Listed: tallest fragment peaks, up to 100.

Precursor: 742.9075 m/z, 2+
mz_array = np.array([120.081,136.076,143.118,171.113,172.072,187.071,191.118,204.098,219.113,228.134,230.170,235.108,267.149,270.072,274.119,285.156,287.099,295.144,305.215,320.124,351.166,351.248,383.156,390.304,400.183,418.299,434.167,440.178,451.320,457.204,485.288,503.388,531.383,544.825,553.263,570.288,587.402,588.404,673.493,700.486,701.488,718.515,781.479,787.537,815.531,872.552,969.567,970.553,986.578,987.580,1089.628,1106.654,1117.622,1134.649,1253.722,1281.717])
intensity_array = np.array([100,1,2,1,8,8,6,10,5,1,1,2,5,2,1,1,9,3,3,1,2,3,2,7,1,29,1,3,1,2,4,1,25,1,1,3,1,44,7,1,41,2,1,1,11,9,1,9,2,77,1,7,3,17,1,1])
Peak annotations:
mz,ion
204.098,y2+
351.166,y3+
418.299,b1+
531.383,b2+
588.404,b3+
701.488,b4+
815.531,b5+
872.552,b6+
987.580,b7+
1134.649,b8+
1281.717,b9+
187.071,y2-NH3+
969.567,b7-H2O+
970.553,b7-NH3+
1117.622,b8-NH3+
390.304,a1+
503.388,a2+
673.493,a4+
787.537,a5+
1106.654,a8+
1253.722,a9+
143.118,IG-CO internal
171.113,IG internal
172.072,NG internal
191.118,FA-CO internal
219.113,FA internal
228.134,IN internal
267.149,FF-CO internal
285.156,GIN internal
287.099,NGD internal
295.144,FF internal
320.124,GDF internal
400.183,INGD internal
434.167,NGDF internal
120.081,immonium F
305.215,whole tag
Candidates:
  [+304.2071]-IIGINGDFFAN - confident
Mods: a TMTpro tag on the N-terminus
Mass error: +0.6 ppm
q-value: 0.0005
Source protein: T-complex protein 1 subunit alpha (Tcp1, P28480)
Residues: 160-170
Peptide ends: one end was not made by the enzyme

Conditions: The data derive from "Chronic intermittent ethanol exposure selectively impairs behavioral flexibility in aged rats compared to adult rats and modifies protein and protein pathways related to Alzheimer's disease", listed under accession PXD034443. Source species: Rattus norvegicus. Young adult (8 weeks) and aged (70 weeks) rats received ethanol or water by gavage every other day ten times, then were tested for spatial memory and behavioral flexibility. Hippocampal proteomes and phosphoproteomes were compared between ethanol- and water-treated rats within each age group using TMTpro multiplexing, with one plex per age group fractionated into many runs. Sample conditions: material: hippocampus; time: young adult (8 weeks old at start); tmt mix: ethanol gavage and water gavage rats; fraction: 11. Cleavage enzyme: trypsin. Instrument | Q Exactive HF.